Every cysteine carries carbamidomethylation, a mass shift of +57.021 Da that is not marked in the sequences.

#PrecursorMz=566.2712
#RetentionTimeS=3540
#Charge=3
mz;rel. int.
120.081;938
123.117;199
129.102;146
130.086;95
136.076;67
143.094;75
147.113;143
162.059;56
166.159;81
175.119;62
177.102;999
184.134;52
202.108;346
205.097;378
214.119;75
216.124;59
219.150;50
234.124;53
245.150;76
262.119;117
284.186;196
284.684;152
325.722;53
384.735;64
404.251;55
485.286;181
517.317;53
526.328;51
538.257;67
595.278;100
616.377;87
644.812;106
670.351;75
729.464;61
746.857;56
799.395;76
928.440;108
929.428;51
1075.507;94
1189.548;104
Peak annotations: 120.081 = imm(F), 129.102 = y1-H2O, 130.086 = y1-NH3, 147.113 = y1, 177.102 = a2, 205.097 = b2, 214.119 = int(VN), 234.124 = a3, 262.119 = b3, 404.251 = y4, 538.257 = y9^2+, 595.278 = y10^2+, 644.812 = y11^2+, 670.351 = y6, 746.857 = y13^2+, 799.395 = y7, 928.440 = y8, 1075.507 = y9, 1189.548 = y10
Assignment: GFGFVNFEEHESAVK, 0.99
Mods: none; Chemical formula: C78H109N19O24; Calculated monoisotopic mass: 1695.7893 Da; Protein match: Polyadenylate-binding protein (PABP, D8LTD5); Position in protein: 274-288; Measured neutral mass: 1695.792 Da; Order not shown by the fragments: G1-F2, H10-E11, S12-V14

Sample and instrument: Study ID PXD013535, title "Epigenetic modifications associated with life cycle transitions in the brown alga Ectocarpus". Origin (species): Ectocarpus siliculosus. Sample conditions: strain: Ec32; material: histones from isolated nuclei; extract: acid-extracted histones, SDS-PAGE gel band, protease digest. Proteolysis was carried out with trypsin. The peptide ions were fragmented by HCD; the mass spectrometer was Q Exactive HF-X.